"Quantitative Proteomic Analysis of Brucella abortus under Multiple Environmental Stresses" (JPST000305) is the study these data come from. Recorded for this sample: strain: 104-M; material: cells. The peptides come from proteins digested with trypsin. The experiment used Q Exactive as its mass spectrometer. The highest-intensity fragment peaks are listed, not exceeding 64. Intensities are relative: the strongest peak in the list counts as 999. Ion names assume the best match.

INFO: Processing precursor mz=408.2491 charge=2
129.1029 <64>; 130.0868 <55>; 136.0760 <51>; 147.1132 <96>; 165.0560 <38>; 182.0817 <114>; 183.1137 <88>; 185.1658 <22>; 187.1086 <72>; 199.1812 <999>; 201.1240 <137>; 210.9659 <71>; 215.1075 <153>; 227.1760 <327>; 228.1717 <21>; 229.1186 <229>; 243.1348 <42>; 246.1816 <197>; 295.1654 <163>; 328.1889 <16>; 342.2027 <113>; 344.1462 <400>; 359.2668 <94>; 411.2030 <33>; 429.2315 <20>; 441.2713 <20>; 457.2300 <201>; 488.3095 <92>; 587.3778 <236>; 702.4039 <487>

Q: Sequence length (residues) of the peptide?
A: It contains 7 residues.

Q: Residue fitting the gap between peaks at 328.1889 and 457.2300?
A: The match is glutamate (E): gap 129.0411, residue mass 129.0426.

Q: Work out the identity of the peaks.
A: y1-H2O 129.1029; y1-NH3 130.0868; y1 147.1132; a2 201.1240; y2-H2O 228.1717; b2 229.1186; y2 246.1816; b3 328.1889; internal VEI 342.2027; internal DVE 344.1462; y3 359.2668; internal VEIV 441.2713; b4 457.2300; y4 488.3095; y5 587.3778; y6 702.4039

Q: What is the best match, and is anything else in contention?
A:
1. IDVEIVK, probability 0.99

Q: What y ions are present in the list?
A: y1, y2, y3, y4, y5 and y6.

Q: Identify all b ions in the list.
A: b2, b3 and b4.

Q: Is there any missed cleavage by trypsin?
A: None present.

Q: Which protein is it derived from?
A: 3-deoxy-manno-octulosonate cytidylyltransferase (kdsB, Q57FX6), residues 220 to 226.